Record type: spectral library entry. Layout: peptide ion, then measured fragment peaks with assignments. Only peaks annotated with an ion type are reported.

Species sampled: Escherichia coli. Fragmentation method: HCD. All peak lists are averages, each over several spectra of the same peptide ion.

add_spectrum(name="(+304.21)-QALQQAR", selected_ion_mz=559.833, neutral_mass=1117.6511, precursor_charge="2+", ions={101.071: (26, "imm Q"), 158.092: (26, "y1-NH3"), 175.120: (100, "y1"), 305.210: (41, "cleaved tag"), 374.214: (13, "y3"), 433.268: (51, "b1"), 502.274: (19, "y4"), 504.306: (34, "b2"), 551.325: (13, "p-NH3(2+)"), 551.820: (11, "p-NH3(2+) 13C"), 615.356: (24, "y5"), 617.393: (17, "b3"), 686.397: (47, "y6")})
P(correct): 0.99

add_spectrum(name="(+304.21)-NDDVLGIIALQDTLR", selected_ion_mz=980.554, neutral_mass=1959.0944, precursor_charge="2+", ions={101.072: (17, "imm Q"), 158.094: (16, "y1-NH3"), 175.120: (61, "y1"), 271.178: (8, "y2-NH3"), 305.212: (25, "cleaved tag"), 389.253: (76, "y3"), 419.255: (53, "b1"), 504.283: (7, "y4"), 534.283: (55, "b2"), 649.310: (100, "b3"), 745.420: (7, "y6"), 748.380: (50, "b4"), 816.463: (23, "y7"), 861.456: (26, "b5"), 918.484: (45, "b6"), 929.539: (23, "y8"), 972.040: (18, "p-NH3(2+)"), 972.539: (25, "p-NH3(2+) 13C"), 1031.565: (24, "b7"), 1099.650: (50, "y10"), 1144.643: (19, "b8"), 1212.726: (36, "y11"), 1311.818: (34, "y12"), 1426.839: (32, "y13"), 1541.846: (17, "y14"), 1655.906: (51, "b13-NH3"), 1656.912: (68, "b13-NH3 13C")})
P(correct): 0.99

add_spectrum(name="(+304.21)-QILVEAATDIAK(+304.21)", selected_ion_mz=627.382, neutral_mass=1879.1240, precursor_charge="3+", ions={101.071: (14, "imm Q"), 102.056: (36, "imm E"), 305.211: (32, "cleaved tag"), 433.270: (67, "b1"), 451.317: (100, "y1"), 522.355: (88, "y2"), 546.354: (64, "b2"), 635.435: (16, "y3"), 659.440: (56, "b3"), 750.462: (13, "y4"), 758.507: (36, "b4"), 887.549: (35, "b5"), 958.593: (16, "b6"), 1245.693: (10, "b9")})
P(correct): 0.99

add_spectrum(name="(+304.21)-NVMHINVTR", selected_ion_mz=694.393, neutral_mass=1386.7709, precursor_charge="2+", ions={110.072: (100, "imm H"), 158.094: (11, "y1-NH3"), 175.120: (73, "y1"), 305.210: (36, "cleaved tag"), 393.717: (25, "b4(2+)"), 419.254: (77, "b1"), 518.326: (27, "b2"), 649.368: (24, "b3"), 685.882: (14, "p-NH3(2+)"), 686.374: (10, "p-NH3(2+) 13C"), 739.422: (39, "y6"), 870.464: (29, "y7"), 969.527: (25, "y8")})
P(correct): 0.99